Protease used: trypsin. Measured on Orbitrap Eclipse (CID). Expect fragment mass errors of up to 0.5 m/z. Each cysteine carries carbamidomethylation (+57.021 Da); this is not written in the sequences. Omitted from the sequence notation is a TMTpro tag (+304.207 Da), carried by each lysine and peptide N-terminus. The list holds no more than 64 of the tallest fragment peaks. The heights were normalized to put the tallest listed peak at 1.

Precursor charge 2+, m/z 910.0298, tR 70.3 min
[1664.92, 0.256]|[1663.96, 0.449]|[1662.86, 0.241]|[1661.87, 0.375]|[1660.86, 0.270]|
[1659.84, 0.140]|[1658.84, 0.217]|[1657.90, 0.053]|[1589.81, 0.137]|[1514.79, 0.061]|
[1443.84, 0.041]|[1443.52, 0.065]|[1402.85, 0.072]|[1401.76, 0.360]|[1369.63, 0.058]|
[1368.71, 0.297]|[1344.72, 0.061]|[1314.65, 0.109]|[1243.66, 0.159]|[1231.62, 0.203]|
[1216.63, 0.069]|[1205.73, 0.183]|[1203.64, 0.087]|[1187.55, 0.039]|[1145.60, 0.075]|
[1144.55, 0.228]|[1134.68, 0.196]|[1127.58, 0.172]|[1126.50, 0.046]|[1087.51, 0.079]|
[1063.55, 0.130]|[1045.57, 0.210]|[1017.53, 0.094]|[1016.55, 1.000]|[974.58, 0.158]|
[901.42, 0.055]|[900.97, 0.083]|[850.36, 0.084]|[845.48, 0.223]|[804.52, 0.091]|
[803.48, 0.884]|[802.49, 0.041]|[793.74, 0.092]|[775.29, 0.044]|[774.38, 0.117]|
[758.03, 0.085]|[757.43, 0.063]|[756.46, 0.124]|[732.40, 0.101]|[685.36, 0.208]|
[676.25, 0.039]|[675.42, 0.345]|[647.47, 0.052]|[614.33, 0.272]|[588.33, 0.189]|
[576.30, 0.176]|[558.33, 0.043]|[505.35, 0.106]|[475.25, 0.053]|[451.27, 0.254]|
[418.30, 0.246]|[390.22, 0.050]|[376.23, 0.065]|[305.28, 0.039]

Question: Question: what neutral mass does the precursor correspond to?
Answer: The neutral mass is 1818.045 Da, from (m/z − 1.00728) × 2.

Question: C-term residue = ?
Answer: Lysine, written K.

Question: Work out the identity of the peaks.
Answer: 451.27: y1 +K; 614.33: y2 +Y; 685.36: y3 +A; 756.46: y4 +A; 1016.55: y6 +PY; 1144.55: y7 +Q; 1243.66: y8 +V; 1314.65: y9 +A; 1401.76: y10 +S; 418.30: b1 +I; 505.35: b2 +S; 576.30: b3 +A; 675.42: b4 +V; 803.48: b5 +Q; 1063.55: b7 +PY; 1134.68: b8 +A; 1205.73: b9 +A; 1368.71: b10 +Y; 1126.50: y7-H2O; 1127.58: y7-NH3; 558.33: b3-H2O; 1045.57: b7-H2O; 1187.55: b9-H2O; 390.22: a1; 647.47: a4; 900.97: precursor-H2O++; 676.25: b4 13C; 757.43: y4 13C; 804.52: b5 13C; 1017.53: y6 13C; 1145.60: y7 13C; 1369.63: b10 13C; 1402.85: y10 13C

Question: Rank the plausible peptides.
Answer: ISAVQPYAAYK [near certain]

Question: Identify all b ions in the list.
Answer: b1, b2, b3, b4, b5, b7, b8, b9 and b10.